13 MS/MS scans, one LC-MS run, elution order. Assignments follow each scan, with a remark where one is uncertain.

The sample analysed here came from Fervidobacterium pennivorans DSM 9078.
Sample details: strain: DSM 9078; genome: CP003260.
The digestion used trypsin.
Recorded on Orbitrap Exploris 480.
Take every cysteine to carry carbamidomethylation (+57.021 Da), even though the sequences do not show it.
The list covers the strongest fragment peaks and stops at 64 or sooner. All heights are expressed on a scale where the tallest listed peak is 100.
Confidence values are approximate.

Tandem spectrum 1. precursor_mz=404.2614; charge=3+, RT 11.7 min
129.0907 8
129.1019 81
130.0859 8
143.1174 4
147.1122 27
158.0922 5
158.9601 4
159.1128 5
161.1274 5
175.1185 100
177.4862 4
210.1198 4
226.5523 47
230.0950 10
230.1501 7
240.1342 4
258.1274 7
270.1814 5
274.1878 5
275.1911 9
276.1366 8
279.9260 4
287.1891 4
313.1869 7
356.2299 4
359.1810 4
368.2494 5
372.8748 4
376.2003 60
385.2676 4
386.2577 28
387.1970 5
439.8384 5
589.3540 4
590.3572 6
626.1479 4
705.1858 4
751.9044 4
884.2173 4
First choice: not identified

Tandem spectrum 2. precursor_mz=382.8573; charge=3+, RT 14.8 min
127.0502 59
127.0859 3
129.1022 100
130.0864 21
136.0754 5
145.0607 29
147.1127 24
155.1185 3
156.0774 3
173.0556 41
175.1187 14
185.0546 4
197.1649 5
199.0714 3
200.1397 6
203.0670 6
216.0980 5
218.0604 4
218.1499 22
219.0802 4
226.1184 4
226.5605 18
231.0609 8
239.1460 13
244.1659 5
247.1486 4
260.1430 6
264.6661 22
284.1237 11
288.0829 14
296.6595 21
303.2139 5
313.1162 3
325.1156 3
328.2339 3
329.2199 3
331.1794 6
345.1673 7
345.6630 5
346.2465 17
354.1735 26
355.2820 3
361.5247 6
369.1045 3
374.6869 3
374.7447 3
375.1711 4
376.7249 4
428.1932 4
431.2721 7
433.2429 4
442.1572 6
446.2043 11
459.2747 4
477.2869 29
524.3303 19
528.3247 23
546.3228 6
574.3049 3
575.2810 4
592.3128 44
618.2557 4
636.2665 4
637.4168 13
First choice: M[Oxidation]DNELPQKR
Conf.: 90%
Could also be: none found
Peaks accounted for:
| m/z | ion |
|---|---|
| 175.1187 | y1 |
| 303.2139 | y2 |
| 431.2721 | y3 |
| 528.3247 | y4 |
| 264.6661 | y4^2 |
| 376.7249 | y6-18^2 |
| 199.0714 | b2-64 |
| 313.1162 | b3-64 |
| 442.1572 | b4-64 |
| 361.5247 | precursor-64^3 |

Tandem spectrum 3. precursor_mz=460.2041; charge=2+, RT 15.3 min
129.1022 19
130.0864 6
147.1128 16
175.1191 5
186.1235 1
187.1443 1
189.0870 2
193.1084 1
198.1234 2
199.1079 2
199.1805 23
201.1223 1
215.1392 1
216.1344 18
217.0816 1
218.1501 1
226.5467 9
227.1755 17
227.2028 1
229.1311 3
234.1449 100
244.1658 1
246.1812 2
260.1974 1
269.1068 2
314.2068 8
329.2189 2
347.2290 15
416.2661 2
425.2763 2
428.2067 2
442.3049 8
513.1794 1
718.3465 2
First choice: HMDEM[Oxidation]IK
Conf.: 90%
Could also be: none found
Peaks accounted for:
| m/z | ion |
|---|---|
| 147.1128 | y1 |
| 260.1974 | y2 |
| 269.1068 | b2 |
| 513.1794 | b4 |
| 129.1022 | y1-18 |
| 130.0864 | y1-17 |
| 718.3465 | y6-64 |
| 428.2067 | precursor-64^2 |

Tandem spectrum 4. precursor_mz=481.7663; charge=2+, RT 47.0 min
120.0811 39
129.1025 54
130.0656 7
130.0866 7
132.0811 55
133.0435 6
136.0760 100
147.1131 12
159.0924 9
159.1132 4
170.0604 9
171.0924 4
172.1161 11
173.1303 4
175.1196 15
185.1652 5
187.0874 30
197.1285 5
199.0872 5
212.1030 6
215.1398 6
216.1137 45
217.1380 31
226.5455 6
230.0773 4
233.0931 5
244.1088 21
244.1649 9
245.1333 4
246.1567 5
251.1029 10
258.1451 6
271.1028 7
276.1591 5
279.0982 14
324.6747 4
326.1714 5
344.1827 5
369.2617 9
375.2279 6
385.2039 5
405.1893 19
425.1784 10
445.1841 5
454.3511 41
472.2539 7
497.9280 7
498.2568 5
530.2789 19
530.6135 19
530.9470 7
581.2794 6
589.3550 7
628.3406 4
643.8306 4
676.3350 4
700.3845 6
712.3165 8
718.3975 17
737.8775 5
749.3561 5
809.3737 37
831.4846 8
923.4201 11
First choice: MLETLVEK
Conf.: 90%
Could also be: none found
Peaks accounted for:
| m/z | ion |
|---|---|
| 147.1131 | y1 |
| 276.1591 | y2 |
| 375.2279 | y3 |
| 589.3550 | y5 |
| 718.3975 | y6 |
| 831.4846 | y7 |
| 245.1333 | b2 |
| 129.1025 | y1-18 |
| 130.0866 | y1-17 |
| 258.1451 | y2-18 |
| 700.3845 | y6-18 |
| 217.1380 | a2 |

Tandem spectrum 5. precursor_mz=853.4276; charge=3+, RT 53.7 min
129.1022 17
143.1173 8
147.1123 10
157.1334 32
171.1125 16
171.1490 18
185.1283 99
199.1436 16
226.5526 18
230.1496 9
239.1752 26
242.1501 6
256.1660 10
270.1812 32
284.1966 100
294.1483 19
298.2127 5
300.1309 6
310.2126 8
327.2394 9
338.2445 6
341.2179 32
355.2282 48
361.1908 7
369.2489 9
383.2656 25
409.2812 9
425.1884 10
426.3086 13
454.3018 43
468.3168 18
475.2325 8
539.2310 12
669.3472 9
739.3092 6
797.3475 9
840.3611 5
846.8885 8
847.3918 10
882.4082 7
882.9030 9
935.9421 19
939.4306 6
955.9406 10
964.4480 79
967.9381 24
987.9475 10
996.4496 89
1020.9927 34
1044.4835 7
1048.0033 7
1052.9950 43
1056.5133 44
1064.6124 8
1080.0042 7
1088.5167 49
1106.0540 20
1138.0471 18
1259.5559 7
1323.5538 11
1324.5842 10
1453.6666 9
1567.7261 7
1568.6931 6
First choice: LAVVAIGGNAVNRPGEEATAENMM[Oxidation]K
Conf.: 95%
Could also be: none found
Peaks accounted for:
| m/z | ion |
|---|---|
| 147.1123 | y1 |
| 294.1483 | y2 |
| 425.1884 | y3 |
| 539.2310 | y4 |
| 739.3092 | y6 |
| 840.3611 | y7 |
| 1323.5538 | y12 |
| 797.3475 | y14^2 |
| 846.8885 | y15^2 |
| 882.4082 | y16^2 |
| 939.4306 | y17^2 |
| 967.9381 | y18^2 |
| 996.4496 | y19^2 |
| 1052.9950 | y20^2 |
| 1088.5167 | y21^2 |
| 1138.0471 | y22^2 |
| 185.1283 | b2 |
| 284.1966 | b3 |
| 383.2656 | b4 |
| 454.3018 | b5 |
| 129.1022 | y1-18 |
| 230.1496 | y2-64 |
| 361.1908 | y3-64 |
| 475.2325 | y4-64 |
| 1259.5559 | y12-64 |
| 935.9421 | y18-64^2 |
| 964.4480 | y19-64^2 |
| 1020.9927 | y20-64^2 |
| 1044.4835 | y20-17^2 |
| 1056.5133 | y21-64^2 |
| 1080.0042 | y21-17^2 |
| 157.1334 | a2 |
| 426.3086 | a5 |
| 143.1173 | AV-28 internal |
| 171.1125 | AV internal |
| 171.1490 | VV-28 internal |
| 199.1436 | VV internal |
| 242.1501 | AIG internal |
| 270.1812 | AVV internal |
| 300.1309 | GGNA internal |
| 341.2179 | AVVA internal |
| 847.3918 | y15^2 iso1 |
| 882.9030 | y16^2 iso1 |

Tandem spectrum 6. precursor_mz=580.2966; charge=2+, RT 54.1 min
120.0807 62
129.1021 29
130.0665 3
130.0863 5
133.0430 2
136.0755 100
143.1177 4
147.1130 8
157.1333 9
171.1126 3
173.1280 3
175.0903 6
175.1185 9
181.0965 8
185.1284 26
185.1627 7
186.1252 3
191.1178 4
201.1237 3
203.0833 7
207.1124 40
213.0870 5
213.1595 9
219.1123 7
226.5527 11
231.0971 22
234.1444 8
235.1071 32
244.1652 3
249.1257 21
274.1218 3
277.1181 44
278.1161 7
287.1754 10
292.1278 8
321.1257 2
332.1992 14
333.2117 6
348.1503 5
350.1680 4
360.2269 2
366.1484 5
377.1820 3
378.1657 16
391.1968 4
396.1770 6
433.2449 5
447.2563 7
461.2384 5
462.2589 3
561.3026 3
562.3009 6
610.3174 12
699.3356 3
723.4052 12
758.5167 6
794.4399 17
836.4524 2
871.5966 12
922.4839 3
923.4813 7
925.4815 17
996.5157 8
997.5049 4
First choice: YAMALYNVSK
Conf.: 99%
Could also be: none found
Peaks accounted for:
| m/z | ion |
|---|---|
| 147.1130 | y1 |
| 234.1444 | y2 |
| 333.2117 | y3 |
| 447.2563 | y4 |
| 610.3174 | y5 |
| 723.4052 | y6 |
| 794.4399 | y7 |
| 925.4815 | y8 |
| 996.5157 | y9 |
| 235.1071 | b2 |
| 366.1484 | b3 |
| 129.1021 | y1-18 |
| 130.0863 | y1-17 |
| 207.1124 | a2 |
| 274.1218 | AMA internal |
| 377.1820 | YNV internal |
| 391.1968 | LYN internal |
| 136.0755 | imm. Y |

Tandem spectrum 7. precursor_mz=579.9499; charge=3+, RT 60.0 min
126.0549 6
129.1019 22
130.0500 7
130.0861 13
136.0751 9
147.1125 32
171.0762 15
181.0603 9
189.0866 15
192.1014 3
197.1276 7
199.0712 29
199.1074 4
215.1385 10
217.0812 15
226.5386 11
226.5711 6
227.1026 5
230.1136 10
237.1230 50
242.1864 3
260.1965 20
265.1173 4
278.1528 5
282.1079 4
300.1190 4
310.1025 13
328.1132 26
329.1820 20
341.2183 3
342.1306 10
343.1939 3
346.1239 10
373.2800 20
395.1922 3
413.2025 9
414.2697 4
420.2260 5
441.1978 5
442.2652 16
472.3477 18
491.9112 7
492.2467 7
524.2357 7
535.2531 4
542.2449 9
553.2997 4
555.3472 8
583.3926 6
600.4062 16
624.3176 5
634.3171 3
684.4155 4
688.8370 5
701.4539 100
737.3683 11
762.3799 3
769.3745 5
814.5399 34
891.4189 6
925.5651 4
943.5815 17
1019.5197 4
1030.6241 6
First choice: TYPEDLKEQVDAAMK
Conf.: 99%
Could also be: none found
Peaks accounted for:
| m/z | ion |
|---|---|
| 147.1125 | y1 |
| 278.1528 | y2 |
| 420.2260 | y4 |
| 535.2531 | y5 |
| 634.3171 | y6 |
| 762.3799 | y7 |
| 891.4189 | y8 |
| 1019.5197 | y9 |
| 624.3176 | y11^2 |
| 688.8370 | y12^2 |
| 737.3683 | y13^2 |
| 491.9112 | y13^3 |
| 265.1173 | b2 |
| 129.1019 | y1-18 |
| 130.0861 | y1-17 |
| 237.1230 | a2 |
| 342.1306 | PED internal |
| 136.0751 | imm. Y |
| 492.2467 | y13^3 iso1 |
Probable co-eluting peptide: ESEITQVILK/2 at m/z 580.33, with b2 217.0812, y2 260.1965, b3 346.1239, y3 373.2800, y4 472.3477, y5 600.4062, y6 701.4539, y7 814.5399, y8 943.5815

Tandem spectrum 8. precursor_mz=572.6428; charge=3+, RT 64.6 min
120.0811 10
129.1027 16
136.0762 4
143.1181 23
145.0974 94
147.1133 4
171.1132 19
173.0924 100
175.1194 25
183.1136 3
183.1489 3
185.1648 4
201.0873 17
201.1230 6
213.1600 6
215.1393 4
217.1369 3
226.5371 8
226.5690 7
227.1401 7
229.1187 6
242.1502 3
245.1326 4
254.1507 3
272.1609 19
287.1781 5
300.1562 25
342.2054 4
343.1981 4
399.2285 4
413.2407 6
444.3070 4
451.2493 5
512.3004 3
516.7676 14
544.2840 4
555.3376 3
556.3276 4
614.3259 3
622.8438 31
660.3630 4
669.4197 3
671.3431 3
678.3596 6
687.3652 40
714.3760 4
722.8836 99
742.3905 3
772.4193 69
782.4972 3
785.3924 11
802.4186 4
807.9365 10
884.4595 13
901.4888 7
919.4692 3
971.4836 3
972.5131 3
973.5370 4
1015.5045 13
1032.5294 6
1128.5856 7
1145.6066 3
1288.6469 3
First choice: TAVAEVLMVNDEIRR
Conf.: 99%
Could also be: none found
Peaks accounted for:
| m/z | ion |
|---|---|
| 175.1194 | y1 |
| 444.3070 | y3 |
| 287.1781 | y4^2 |
| 802.4186 | y6 |
| 901.4888 | y7 |
| 451.2493 | y7^2 |
| 1032.5294 | y8 |
| 516.7676 | y8^2 |
| 1145.6066 | y9 |
| 622.8438 | y10^2 |
| 687.3652 | y11^2 |
| 722.8836 | y12^2 |
| 772.4193 | y13^2 |
| 807.9365 | y14^2 |
| 173.0924 | b2 |
| 272.1609 | b3 |
| 343.1981 | b4 |
| 555.3376 | y4-18 |
| 671.3431 | y5-17 |
| 785.3924 | y6-17 |
| 884.4595 | y7-17 |
| 1015.5045 | y8-17 |
| 1128.5856 | y9-17 |
| 614.3259 | y10-17^2 |
| 678.3596 | y11-18^2 |
| 714.3760 | y12-17^2 |
| 254.1507 | b3-18 |
| 145.0974 | a2 |
| 143.1181 | AV-28 internal |
| 171.1132 | AV internal |
| 185.1648 | VL-28 internal |
| 201.0873 | AE internal |
| 201.1230 | EV-28 internal |
| 213.1600 | VL internal |
| 217.1369 | LM-28 internal |
| 229.1187 | EV internal |
| 242.1502 | AVA internal |
| 245.1326 | LM internal |
| 300.1562 | VAE internal |
| 342.2054 | EVL internal |
| 413.2407 | AEVL internal |

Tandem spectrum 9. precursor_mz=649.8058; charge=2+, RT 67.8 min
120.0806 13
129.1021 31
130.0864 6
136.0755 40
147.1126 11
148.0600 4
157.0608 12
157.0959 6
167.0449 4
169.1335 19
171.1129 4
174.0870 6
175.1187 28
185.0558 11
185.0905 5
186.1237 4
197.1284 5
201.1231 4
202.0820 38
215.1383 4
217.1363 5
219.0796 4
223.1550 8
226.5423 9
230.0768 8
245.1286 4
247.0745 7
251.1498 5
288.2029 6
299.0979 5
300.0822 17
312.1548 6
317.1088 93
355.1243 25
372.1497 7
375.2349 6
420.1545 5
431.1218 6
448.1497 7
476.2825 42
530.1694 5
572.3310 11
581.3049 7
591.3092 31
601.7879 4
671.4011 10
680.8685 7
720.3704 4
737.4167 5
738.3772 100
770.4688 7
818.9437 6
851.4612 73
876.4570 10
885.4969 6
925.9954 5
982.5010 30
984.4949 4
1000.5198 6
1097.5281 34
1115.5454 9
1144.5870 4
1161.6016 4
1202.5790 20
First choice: SNDMLFDTSIR
Conf.: 99%
Could also be: none found
Peaks accounted for:
| m/z | ion |
|---|---|
| 175.1187 | y1 |
| 288.2029 | y2 |
| 375.2349 | y3 |
| 476.2825 | y4 |
| 591.3092 | y5 |
| 738.3772 | y6 |
| 851.4612 | y7 |
| 982.5010 | y8 |
| 1097.5281 | y9 |
| 202.0820 | b2 |
| 317.1088 | b3 |
| 448.1497 | b4 |
| 720.3704 | y6-18 |
| 185.0558 | b2-17 |
| 299.0979 | b3-18 |
| 300.0822 | b3-17 |
| 431.1218 | b4-17 |
| 174.0870 | a2 |
| 420.1545 | a4 |
| 201.1231 | SI internal |
| 219.0796 | DM-28 internal |
| 230.0768 | ND internal |
| 247.0745 | DM internal |
| 120.0806 | imm. F |

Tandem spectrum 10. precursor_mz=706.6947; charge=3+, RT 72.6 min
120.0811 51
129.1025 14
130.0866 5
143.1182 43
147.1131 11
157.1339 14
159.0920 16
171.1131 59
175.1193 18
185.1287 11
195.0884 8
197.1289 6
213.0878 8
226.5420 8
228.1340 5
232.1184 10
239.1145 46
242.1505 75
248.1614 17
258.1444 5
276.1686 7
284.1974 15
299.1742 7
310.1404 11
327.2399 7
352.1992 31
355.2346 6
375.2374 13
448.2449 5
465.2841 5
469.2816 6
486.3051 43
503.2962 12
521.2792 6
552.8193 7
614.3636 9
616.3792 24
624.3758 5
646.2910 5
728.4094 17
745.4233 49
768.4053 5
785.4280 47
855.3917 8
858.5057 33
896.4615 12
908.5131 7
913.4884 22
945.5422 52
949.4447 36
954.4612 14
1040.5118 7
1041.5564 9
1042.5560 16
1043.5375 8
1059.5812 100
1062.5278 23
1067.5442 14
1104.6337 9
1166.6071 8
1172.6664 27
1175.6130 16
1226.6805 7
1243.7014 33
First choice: LGILSGM[Oxidation]PDGTFQGNQPLTR
Conf.: 90%
Could also be: none found
Peaks accounted for:
| m/z | ion |
|---|---|
| 175.1193 | y1 |
| 276.1686 | y2 |
| 486.3051 | y4 |
| 614.3636 | y5 |
| 728.4094 | y6 |
| 913.4884 | y8 |
| 171.1131 | b2 |
| 284.1974 | b3 |
| 785.4280 | b8 |
| 469.2816 | y4-17 |
| 299.1742 | y5-17^2 |
| 768.4053 | y7-17 |
| 896.4615 | y8-17 |
| 448.2449 | y8-18^2 |
| 1042.5560 | y9-18 |
| 1043.5375 | y9-17 |
| 624.3758 | b7-64 |
| 1040.5118 | b11-18 |
| 143.1182 | a2 |
| 258.1444 | LSG internal |
| 120.0811 | imm. F |
Probable co-eluting peptide: AVALNSLELQSLR/2 at m/z 707.41, with b3 242.1505, b4 355.2346, y3 375.2374, y4 503.2962, y5 616.3792, y6 745.4233, y7 858.5057, y8 945.5422, y9 1059.5812, y10 1172.6664, y11 1243.7014

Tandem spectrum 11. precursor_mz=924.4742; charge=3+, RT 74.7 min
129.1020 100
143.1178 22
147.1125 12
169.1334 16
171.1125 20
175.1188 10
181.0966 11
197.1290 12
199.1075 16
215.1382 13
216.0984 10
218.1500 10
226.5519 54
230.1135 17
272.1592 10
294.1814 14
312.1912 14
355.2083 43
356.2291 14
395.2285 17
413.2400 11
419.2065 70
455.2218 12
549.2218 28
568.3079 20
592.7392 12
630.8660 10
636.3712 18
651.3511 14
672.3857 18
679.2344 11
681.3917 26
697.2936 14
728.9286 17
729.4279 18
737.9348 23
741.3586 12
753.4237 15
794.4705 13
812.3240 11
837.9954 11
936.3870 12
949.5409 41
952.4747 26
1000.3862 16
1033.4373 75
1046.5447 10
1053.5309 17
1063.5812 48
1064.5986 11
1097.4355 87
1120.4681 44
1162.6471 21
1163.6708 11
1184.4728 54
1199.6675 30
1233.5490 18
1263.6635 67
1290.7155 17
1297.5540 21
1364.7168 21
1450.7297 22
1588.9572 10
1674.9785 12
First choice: GLKGPDGKPVPTLTLLSPGMDYDPM[Oxidation]R
Conf.: 99%
Could also be: none found
Peaks accounted for:
| m/z | ion |
|---|---|
| 175.1188 | y1 |
| 419.2065 | y3 |
| 697.2936 | y5 |
| 812.3240 | y6 |
| 1000.3862 | y8 |
| 1097.4355 | y9 |
| 549.2218 | y9^2 |
| 1184.4728 | y10 |
| 592.7392 | y10^2 |
| 1297.5540 | y11 |
| 171.1125 | b2 |
| 356.2291 | b4 |
| 568.3079 | b6 |
| 753.4237 | b8 |
| 949.5409 | b10 |
| 630.8660 | b13^2 |
| 681.3917 | b14^2 |
| 737.9348 | b15^2 |
| 794.4705 | b16^2 |
| 1674.9785 | b17 |
| 837.9954 | b17^2 |
| 355.2083 | y3-64 |
| 936.3870 | y8-64 |
| 1033.4373 | y9-64 |
| 1120.4681 | y10-64 |
| 1233.5490 | y11-64 |
| 952.4747 | y17-18^2 |
| 672.3857 | b14-18^2 |
| 728.9286 | b15-18^2 |
| 729.4279 | b15-17^2 |
| 143.1178 | a2 |
| 169.1334 | PV-28 internal |
| 181.0966 | PT-18 internal |
| 197.1290 | PV internal |
| 199.1075 | PT internal |
| 215.1382 | TL internal |
| 294.1814 | PVP internal |
| 312.1912 | PTL internal |
| 395.2285 | PVPT internal |
| 413.2400 | PTLT internal |
| 679.2344 | PGMDYD internal |

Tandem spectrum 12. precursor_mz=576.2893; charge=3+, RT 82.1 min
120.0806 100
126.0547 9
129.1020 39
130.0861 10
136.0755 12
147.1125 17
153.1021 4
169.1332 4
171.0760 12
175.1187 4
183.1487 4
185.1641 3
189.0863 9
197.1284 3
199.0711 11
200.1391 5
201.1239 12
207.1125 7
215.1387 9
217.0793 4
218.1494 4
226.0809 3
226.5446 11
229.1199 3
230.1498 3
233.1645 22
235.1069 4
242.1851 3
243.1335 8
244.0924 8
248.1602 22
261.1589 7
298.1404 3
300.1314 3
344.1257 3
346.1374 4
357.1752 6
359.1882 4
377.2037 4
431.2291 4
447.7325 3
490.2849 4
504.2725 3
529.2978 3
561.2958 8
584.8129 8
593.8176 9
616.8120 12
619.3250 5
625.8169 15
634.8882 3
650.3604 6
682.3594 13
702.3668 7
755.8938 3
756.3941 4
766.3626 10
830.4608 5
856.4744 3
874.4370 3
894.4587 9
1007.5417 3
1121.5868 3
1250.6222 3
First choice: ESFIENLKM[Oxidation]ELETK
Conf.: 99%
Could also be: none found
Peaks accounted for:
| m/z | ion |
|---|---|
| 147.1125 | y1 |
| 248.1602 | y2 |
| 377.2037 | y3 |
| 490.2849 | y4 |
| 619.3250 | y5 |
| 766.3626 | y6 |
| 894.4587 | y7 |
| 447.7325 | y7^2 |
| 1007.5417 | y8 |
| 504.2725 | y8^2 |
| 1121.5868 | y9 |
| 561.2958 | y9^2 |
| 1250.6222 | y10 |
| 625.8169 | y10^2 |
| 682.3594 | y11^2 |
| 755.8938 | y12^2 |
| 217.0793 | b2 |
| 129.1020 | y1-18 |
| 130.0861 | y1-17 |
| 230.1498 | y2-18 |
| 359.1882 | y3-18 |
| 702.3668 | y6-64 |
| 830.4608 | y7-64 |
| 529.2978 | y9-64^2 |
| 593.8176 | y10-64^2 |
| 616.8120 | y10-18^2 |
| 650.3604 | y11-64^2 |
| 199.0711 | b2-18 |
| 346.1374 | b3-18 |
| 189.0863 | a2 |
| 207.1125 | SF-28 internal |
| 215.1387 | IE-28 internal |
| 226.0809 | EN-18 internal |
| 233.1645 | FI-28 internal |
| 235.1069 | SF internal |
| 242.1851 | LK internal |
| 243.1335 | IE internal |
| 244.0924 | EN internal |
| 261.1589 | FI internal |
| 357.1752 | IEN internal |
| 120.0806 | imm. F |
| 756.3941 | y12^2 iso1 |

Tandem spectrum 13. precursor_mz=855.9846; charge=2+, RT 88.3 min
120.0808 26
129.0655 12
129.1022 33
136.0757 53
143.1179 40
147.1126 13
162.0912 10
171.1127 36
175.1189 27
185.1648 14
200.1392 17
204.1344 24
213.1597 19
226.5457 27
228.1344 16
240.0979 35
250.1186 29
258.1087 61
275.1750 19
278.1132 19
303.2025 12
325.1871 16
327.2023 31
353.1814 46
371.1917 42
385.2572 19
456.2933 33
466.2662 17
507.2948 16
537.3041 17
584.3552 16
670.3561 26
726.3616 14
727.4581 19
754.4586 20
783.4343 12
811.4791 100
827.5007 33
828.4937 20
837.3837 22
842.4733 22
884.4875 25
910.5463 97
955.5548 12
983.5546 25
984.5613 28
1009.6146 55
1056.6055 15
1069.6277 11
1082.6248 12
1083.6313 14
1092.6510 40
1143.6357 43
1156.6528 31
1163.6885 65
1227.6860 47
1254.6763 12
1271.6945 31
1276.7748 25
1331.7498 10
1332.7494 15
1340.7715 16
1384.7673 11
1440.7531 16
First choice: EQLLAM[Oxidation]VVGGIQAPIR
Conf.: 99%
Could also be: none found
Peaks accounted for:
| m/z | ion |
|---|---|
| 175.1189 | y1 |
| 385.2572 | y3 |
| 456.2933 | y4 |
| 584.3552 | y5 |
| 754.4586 | y7 |
| 811.4791 | y8 |
| 910.5463 | y9 |
| 1009.6146 | y10 |
| 1156.6528 | y11 |
| 1227.6860 | y12 |
| 1340.7715 | y13 |
| 258.1087 | b2 |
| 371.1917 | b3 |
| 1092.6510 | y11-64 |
| 1163.6885 | y12-64 |
| 1276.7748 | y13-64 |
| 240.0979 | b2-18 |
| 353.1814 | b3-18 |
| 466.2662 | b4-18 |
| 537.3041 | b5-18 |
| 228.1344 | GGI internal |
Probable co-eluting peptide: VLNIQSTIDTGLPAIR/2 at m/z 855.99, with b2 213.1597, b3 327.2023, y8 842.4733, y9 955.5548, y10 1056.6055, y11 1143.6357, y12 1271.6945